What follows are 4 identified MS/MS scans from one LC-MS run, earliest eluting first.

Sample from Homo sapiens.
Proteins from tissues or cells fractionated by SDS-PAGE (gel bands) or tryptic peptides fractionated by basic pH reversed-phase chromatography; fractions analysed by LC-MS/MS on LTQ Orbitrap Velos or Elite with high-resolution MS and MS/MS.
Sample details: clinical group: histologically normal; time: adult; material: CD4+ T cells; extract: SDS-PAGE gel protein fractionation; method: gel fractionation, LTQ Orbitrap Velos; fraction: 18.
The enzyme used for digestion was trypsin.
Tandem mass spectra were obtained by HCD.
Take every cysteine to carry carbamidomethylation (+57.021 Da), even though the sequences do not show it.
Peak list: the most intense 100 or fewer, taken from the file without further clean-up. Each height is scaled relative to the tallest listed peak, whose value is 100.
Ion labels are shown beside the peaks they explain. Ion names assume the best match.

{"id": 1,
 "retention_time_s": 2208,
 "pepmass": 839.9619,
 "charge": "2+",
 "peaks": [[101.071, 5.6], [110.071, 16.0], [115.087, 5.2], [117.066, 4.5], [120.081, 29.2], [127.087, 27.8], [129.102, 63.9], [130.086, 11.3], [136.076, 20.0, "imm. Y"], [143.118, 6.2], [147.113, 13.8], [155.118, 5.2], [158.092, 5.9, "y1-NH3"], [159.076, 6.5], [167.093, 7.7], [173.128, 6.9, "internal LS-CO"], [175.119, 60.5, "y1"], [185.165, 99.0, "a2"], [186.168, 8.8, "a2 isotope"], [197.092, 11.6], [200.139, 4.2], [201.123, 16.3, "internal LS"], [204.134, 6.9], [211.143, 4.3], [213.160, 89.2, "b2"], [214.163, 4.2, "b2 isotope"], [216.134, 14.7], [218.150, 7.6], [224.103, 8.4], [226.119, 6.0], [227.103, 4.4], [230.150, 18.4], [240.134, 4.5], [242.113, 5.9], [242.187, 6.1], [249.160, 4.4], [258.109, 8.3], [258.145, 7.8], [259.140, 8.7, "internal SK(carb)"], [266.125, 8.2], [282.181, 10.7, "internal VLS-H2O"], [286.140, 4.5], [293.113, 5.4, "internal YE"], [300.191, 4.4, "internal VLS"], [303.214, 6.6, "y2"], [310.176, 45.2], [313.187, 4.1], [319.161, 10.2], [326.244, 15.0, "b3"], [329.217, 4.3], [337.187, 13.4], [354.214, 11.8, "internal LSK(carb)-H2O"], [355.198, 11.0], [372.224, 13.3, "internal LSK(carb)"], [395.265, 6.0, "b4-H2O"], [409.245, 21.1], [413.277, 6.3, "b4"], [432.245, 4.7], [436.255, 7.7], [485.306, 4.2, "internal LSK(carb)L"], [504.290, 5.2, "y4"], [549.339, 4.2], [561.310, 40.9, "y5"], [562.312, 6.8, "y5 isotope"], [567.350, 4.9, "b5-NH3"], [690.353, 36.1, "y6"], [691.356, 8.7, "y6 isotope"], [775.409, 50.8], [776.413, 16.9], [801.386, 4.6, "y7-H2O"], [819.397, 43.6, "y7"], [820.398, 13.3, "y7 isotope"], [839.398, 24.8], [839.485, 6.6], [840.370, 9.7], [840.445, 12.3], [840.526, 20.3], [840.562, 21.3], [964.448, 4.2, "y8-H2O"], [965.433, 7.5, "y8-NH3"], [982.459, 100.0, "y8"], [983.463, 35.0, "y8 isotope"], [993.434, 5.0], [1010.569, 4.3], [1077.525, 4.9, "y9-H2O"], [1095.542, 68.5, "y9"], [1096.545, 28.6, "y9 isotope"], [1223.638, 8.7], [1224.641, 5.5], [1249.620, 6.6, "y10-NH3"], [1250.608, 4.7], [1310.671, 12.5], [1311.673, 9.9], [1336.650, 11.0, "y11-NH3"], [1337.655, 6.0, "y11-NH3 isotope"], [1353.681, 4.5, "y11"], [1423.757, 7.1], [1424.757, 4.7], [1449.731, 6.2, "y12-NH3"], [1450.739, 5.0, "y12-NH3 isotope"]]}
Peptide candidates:
1. LVLSK(carb)LYEEGSNKR (confidence 95%)
Modifications: carbamylation on K5; Precursor mass error: +2.5 ppm; Bond coverage: 11 of 13

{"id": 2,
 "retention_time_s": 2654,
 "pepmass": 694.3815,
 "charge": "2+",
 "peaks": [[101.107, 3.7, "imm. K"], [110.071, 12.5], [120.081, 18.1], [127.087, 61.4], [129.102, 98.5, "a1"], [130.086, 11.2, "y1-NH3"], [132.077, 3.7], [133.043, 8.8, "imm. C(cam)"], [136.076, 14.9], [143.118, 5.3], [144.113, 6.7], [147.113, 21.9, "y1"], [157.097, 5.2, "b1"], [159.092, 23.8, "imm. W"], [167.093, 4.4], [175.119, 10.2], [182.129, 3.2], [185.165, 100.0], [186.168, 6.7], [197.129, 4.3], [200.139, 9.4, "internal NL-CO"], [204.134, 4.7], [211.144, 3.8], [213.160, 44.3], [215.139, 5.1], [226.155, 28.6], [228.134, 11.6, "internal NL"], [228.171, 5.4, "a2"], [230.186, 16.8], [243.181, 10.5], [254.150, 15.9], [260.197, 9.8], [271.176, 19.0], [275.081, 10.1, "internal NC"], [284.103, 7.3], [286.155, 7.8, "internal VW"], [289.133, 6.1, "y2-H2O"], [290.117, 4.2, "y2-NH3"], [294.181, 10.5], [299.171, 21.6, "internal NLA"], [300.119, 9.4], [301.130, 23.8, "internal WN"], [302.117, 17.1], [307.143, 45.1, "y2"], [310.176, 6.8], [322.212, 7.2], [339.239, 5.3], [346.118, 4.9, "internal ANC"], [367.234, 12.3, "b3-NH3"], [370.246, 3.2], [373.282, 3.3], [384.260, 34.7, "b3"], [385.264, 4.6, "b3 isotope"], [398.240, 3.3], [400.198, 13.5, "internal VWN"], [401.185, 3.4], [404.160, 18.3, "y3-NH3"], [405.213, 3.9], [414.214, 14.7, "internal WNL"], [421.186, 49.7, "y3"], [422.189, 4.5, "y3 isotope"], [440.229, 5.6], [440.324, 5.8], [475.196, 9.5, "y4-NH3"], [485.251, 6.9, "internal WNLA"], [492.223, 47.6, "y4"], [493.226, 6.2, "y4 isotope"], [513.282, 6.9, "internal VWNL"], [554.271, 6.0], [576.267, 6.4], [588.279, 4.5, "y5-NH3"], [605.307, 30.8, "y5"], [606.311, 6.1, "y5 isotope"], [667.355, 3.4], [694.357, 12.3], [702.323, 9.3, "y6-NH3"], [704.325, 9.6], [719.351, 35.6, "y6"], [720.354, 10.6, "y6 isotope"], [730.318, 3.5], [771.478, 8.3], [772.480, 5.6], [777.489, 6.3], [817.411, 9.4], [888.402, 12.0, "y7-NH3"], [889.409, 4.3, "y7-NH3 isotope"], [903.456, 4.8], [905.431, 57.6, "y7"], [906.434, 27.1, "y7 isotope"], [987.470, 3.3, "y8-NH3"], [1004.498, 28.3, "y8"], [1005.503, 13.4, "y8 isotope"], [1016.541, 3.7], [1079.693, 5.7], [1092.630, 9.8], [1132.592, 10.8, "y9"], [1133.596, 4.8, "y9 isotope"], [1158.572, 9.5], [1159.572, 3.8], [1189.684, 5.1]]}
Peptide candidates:
1. (carb)-LVKVWNLANCK (confidence 95%)
2. LVK(carb)VWNLANCK (confidence 5%)
Localization is not certain.
Modifications: carbamylation on the N-terminus; Precursor mass error: +3.1 ppm; Bond coverage: 10 of 10

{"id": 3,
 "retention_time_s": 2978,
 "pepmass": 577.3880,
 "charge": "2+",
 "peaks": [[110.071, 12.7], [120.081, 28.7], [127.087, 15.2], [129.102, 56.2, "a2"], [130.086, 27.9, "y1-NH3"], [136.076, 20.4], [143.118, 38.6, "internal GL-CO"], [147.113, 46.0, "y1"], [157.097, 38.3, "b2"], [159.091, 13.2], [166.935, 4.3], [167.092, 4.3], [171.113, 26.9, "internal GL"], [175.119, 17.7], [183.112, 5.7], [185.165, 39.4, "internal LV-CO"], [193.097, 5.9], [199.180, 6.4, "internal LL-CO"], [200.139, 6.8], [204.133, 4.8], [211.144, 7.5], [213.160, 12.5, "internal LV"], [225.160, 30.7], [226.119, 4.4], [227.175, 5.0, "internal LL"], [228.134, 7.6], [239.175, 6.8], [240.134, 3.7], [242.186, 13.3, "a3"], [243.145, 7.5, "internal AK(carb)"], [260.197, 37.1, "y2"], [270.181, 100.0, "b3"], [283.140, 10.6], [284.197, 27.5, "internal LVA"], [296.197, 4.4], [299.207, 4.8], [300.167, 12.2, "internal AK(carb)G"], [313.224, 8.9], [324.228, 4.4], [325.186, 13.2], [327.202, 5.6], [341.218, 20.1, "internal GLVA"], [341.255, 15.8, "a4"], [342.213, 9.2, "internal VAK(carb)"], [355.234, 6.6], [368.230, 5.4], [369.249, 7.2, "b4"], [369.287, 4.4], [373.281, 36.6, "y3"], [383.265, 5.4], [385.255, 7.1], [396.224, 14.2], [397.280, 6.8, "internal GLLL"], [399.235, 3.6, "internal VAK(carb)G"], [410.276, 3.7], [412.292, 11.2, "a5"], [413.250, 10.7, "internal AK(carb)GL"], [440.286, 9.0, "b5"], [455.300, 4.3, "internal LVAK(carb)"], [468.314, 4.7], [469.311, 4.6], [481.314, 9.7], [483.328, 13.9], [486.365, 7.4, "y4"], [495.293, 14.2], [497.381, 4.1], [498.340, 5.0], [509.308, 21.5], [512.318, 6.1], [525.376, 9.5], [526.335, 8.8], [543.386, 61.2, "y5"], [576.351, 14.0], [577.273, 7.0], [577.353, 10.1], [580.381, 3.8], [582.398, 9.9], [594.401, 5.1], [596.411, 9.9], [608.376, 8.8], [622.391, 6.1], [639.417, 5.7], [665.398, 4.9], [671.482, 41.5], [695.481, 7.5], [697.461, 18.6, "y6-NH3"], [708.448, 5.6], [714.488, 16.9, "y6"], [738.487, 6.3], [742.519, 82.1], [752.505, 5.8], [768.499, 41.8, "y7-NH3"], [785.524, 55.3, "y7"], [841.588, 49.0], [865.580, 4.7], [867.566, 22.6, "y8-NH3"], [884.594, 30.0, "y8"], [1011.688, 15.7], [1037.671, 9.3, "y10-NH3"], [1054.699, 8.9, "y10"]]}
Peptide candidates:
1. VGLVAK(carb)GLLLK (confidence 99%)
Modifications: carbamylation on K6; Precursor mass error: +1.7 ppm; Bond coverage: 10 of 10

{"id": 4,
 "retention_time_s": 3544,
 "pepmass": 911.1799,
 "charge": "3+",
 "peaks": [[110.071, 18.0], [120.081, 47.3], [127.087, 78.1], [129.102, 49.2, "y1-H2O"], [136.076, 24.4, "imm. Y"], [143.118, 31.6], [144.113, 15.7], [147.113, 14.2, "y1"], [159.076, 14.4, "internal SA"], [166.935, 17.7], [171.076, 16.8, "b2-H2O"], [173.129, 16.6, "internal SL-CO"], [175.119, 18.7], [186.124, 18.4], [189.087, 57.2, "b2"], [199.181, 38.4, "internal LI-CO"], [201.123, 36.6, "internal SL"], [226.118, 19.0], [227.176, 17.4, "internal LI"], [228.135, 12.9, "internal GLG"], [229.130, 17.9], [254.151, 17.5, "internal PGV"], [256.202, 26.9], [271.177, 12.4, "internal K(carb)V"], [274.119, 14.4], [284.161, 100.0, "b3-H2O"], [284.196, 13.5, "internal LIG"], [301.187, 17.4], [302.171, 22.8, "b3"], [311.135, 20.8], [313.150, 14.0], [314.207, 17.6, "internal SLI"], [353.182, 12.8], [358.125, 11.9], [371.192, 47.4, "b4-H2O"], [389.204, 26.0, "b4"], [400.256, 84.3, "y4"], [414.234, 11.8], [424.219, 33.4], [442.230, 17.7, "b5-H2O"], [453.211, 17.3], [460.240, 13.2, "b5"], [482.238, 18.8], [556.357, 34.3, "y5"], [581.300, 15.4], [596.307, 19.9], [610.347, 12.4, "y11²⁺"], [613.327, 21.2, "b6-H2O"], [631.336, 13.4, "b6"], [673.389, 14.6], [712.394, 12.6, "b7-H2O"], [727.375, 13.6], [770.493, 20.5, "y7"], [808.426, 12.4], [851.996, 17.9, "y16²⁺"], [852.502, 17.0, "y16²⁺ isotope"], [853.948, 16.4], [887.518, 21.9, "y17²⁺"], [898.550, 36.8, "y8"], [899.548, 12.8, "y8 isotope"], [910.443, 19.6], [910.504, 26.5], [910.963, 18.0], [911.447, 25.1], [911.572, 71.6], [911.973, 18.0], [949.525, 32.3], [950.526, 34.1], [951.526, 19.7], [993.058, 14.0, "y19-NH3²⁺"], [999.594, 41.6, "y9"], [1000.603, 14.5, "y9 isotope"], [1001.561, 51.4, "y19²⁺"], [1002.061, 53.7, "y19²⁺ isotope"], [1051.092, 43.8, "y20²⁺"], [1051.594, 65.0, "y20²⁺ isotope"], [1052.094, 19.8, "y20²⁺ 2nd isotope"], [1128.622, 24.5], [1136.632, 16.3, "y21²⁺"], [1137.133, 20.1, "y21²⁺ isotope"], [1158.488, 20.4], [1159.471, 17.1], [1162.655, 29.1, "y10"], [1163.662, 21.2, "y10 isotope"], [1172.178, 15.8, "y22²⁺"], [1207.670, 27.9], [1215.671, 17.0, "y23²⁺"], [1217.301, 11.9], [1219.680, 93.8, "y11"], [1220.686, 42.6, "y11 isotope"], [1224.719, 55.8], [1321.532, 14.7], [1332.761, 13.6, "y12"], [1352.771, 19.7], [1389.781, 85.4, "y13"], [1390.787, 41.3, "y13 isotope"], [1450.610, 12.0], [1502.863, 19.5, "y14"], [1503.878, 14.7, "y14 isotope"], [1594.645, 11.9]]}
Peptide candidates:
1. TSLSAK(carb)VNNASLIGLGYTQTLRPGVK (confidence 99%)
Modifications: carbamylation on K6; Precursor mass error: +5.5 ppm; Bond coverage: 19 of 25